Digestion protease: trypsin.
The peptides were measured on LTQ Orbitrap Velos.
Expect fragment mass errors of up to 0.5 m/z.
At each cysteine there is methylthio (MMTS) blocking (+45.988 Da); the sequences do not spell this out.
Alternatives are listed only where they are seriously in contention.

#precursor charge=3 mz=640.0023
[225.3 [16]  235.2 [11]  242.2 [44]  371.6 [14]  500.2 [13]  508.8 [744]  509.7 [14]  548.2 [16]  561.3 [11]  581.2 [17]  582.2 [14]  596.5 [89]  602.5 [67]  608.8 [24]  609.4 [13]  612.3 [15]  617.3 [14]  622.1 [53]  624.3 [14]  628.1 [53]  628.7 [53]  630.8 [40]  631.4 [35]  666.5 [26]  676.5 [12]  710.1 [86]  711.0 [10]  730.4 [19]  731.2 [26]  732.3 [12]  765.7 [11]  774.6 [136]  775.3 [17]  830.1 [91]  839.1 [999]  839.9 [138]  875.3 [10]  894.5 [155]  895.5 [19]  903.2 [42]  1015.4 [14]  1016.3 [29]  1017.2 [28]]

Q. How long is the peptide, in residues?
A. Length: 17 residues.

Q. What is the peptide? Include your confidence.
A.
- LQEESDLEVAKDMLGIK	0.99

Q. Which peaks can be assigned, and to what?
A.
- 839.1: y(15)++
- 774.6: y(14)++
- 830.1: b(15)++ or y(15)-H2O++
- 596.5: y(16)-H2O+++
- 710.1: y(13)++
- 602.5: y(16)+++
- 622.1: b(11)++
- 903.2: y(16)++
- 666.5: y(12)++
- 608.8: y(11)++

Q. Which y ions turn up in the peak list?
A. y11, y12, y13, y14, y15 and y16.

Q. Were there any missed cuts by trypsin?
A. Number missed: 1, directly after K11.